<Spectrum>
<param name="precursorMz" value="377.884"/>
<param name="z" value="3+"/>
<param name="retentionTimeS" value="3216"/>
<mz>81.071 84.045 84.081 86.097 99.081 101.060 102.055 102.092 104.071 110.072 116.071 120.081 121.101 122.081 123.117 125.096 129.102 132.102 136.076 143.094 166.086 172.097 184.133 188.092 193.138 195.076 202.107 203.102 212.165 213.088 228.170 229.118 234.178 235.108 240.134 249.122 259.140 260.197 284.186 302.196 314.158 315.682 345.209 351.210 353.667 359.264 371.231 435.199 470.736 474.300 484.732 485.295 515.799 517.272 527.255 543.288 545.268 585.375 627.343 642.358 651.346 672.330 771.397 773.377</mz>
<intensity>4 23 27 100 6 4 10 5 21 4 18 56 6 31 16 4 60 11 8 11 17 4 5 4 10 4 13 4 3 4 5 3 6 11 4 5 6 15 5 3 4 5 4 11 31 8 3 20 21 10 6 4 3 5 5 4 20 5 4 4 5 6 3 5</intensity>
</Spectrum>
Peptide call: TERSALDVKL, high, 99%
Modified residues: none | Elemental formula: C48H86N14O17 | Theoretical neutral mass: 1130.6295 Da | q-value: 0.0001 | Neutral mass: 1130.630 Da | Order not shown by the fragments: E2-A5
Assignments: 84.045: E-H2O immonium, 84.081: K-NH3 immonium, 86.097: L/I immonium, 102.055: E immonium, 132.102: y1+, 203.102: a2+, 213.088: b2-H2O+, 260.197: y2+, 359.264: y3+, 474.300: y4+, 515.799: y9++, 517.272: a5+, 527.255: b5-H2O+, 545.268: b5+, 773.377: b7+

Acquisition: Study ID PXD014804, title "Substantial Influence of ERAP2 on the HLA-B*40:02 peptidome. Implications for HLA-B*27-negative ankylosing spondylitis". This one is from Homo sapiens. Keep in mind that nobody digested this sample with a protease before measuring it. Instrument and fragmentation method: Q Exactive, HCD.